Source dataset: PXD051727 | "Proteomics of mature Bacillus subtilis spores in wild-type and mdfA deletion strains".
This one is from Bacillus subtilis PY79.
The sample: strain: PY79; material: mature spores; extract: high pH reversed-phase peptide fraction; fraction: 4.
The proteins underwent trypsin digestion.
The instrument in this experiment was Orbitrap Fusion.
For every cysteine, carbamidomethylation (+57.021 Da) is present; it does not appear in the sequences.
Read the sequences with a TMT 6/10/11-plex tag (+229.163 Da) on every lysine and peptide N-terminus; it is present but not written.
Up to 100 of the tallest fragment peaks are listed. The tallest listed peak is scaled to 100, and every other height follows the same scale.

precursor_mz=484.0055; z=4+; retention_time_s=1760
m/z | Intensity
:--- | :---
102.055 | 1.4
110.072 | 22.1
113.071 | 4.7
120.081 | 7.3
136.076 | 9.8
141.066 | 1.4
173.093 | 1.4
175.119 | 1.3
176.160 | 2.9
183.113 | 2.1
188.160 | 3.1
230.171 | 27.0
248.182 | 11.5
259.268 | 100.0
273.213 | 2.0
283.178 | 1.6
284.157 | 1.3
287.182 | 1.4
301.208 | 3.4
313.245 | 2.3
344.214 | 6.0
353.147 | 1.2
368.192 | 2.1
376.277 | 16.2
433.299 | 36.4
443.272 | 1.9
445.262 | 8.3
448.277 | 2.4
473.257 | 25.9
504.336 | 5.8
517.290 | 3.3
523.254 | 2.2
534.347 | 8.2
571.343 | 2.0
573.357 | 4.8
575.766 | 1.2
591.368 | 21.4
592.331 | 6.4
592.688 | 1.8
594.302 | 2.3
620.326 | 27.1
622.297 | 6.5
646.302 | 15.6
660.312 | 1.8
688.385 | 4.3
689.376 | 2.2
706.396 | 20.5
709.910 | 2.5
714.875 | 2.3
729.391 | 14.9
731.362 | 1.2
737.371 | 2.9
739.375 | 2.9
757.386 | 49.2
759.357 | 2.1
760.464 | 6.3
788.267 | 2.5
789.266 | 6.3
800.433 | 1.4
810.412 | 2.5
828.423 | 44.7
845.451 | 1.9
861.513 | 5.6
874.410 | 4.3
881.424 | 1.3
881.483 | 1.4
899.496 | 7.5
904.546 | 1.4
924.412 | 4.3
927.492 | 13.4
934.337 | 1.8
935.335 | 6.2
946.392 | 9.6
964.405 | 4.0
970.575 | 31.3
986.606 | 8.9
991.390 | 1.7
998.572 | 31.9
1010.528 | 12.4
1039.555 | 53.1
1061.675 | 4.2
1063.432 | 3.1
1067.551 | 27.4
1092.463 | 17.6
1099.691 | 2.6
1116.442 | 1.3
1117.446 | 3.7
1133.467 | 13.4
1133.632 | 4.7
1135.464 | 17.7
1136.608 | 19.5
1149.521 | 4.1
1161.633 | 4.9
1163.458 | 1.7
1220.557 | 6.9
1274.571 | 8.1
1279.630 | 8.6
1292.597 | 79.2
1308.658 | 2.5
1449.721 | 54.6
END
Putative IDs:
  GGEFHAVM[Oxidation]GPNGTGK [99%]
Bond coverage: 10 of 14 | Protein: Vegetative protein 296 (sufC, P80866) | Residues: 30-44 | Protein's organism: Bacillus subtilis | Stretches of unproven order: G1-G2, M8-N11
Explained peaks: 102.06 [Imm-E], 110.07 [Imm-H], 120.08 [Imm-F], 230.17 [intact tag], 287.18 [y4-H2O(2+)], 344.21 [b2], 376.28 [y1], 433.30 [y2], 445.26 [a3], 473.26 [b3], 534.35 [y3], 573.36 [y4-H2O], 591.37 [y4], 592.33 [a4], 620.33 [b4], 688.39 [y5-NH3], 729.39 [a5], 739.38 [b5-H2O], 757.39 [b5], 800.43 [a6], 810.41 [b6-H2O], 828.42 [b6], 899.50 [a7], 927.49 [b7], 1010.53 [b8-CH4SO], 1067.55 [b9-CH4SO]